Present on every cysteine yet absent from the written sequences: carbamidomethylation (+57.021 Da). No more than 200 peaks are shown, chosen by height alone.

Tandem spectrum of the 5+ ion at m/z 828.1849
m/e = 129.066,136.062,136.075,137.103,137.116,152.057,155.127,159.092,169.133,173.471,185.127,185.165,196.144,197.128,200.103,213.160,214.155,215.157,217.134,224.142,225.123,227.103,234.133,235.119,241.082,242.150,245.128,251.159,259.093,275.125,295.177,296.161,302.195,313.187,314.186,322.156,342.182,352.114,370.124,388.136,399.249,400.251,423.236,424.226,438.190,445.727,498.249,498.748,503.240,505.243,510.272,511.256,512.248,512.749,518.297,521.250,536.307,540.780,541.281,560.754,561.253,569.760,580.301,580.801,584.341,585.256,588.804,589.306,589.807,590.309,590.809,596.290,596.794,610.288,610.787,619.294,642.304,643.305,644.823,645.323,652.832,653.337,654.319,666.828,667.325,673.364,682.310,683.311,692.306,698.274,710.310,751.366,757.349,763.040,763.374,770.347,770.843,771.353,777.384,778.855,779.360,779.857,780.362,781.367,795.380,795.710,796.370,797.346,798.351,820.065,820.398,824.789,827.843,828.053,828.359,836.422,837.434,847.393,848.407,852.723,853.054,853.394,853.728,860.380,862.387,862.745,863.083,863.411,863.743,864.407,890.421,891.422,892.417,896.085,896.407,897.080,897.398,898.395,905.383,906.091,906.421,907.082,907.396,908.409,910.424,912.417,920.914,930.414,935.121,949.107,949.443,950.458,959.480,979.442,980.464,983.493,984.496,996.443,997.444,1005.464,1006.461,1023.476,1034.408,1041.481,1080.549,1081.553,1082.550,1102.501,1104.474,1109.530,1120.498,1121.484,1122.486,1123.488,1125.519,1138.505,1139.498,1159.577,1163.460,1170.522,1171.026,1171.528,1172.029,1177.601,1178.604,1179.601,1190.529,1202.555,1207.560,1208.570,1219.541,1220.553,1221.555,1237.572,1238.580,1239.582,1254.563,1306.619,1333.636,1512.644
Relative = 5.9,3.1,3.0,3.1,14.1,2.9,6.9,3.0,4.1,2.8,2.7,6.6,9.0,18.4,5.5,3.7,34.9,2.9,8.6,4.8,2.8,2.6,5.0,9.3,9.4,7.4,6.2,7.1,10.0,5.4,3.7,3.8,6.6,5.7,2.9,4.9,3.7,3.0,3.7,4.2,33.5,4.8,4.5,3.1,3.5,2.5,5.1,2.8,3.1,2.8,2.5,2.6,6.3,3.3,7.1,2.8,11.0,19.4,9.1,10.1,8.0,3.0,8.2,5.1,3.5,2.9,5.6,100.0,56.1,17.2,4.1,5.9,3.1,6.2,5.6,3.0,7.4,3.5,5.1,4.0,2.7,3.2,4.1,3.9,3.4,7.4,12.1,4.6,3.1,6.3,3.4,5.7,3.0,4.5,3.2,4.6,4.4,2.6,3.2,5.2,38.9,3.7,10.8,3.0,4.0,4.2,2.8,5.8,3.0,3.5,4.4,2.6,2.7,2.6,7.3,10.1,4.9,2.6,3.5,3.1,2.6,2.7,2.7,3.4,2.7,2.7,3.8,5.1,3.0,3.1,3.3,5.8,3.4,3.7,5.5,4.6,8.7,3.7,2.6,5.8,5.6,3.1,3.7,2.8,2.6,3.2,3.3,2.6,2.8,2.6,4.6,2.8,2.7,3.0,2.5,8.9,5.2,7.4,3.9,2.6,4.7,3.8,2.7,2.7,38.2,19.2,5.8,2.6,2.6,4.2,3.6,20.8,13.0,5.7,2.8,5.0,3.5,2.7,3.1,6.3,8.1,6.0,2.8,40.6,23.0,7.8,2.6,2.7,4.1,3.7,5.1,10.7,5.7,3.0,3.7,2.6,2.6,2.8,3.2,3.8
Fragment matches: no ion series assigned
Call: no confident match
Neutral mass: 4135.888 Da

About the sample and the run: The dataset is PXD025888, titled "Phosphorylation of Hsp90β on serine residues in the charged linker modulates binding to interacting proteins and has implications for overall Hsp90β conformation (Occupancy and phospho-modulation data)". Sample source (organism): Homo sapiens. Instrument = Orbitrap Fusion.